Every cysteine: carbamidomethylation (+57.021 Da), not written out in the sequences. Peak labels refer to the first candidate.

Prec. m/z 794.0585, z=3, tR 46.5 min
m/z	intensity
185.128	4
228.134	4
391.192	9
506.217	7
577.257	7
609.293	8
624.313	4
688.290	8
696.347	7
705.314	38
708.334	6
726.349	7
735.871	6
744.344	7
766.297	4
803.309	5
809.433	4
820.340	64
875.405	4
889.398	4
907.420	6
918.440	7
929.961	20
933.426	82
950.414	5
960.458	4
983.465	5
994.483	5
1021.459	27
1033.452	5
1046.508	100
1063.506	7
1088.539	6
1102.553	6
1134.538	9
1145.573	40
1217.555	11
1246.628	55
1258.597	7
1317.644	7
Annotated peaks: y3 +SER = 391.192; y4 +D = 506.217; y5 +A = 577.257; y6 +Q = 705.314; y7 +D = 820.340; y8 +I = 933.426; y9 +L = 1046.508; y10 +V = 1145.573; y11 +T = 1246.628; b2 +AI = 185.128; b8 = 744.344; b9 +Y = 907.420; b10 +N = 1021.459; b11 +I = 1134.538; y6-NH3 = 688.290; y7-NH3 = 803.309; y16-NH3 2+ = 918.440; b8-H2O = 726.349; b9-H2O = 889.398; b13-NH3 = 1317.644; internal NI = 228.134
Possible identities:
1. AIAQGSSEYNITVLIDQADSER 99%
Modified residues: none
Calculated mass: 2379.1554 Da
Intensity explained: 80%
Backbone bonds with an ion: 13 of 21
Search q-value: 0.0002
Protein: ACT domain-containing protein (PPAR00522_LOCUS12570, A0A7S0V0Y4)
Measured neutral mass: 2379.154 Da
Stretches of unproven order: A1-I2, A3-E8, S20-R22

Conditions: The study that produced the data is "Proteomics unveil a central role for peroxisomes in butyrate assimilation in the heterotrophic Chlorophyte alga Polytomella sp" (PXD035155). Sample species: Polytomella sp. SAG 198.80. Conditions of this sample: strain: SAG 198.80; material: cells; medium: HBP medium with butyrate (1 gC/L); time: exponential growth phase. Proteolysis was carried out with trypsin. The peptides were measured on Q Exactive HF.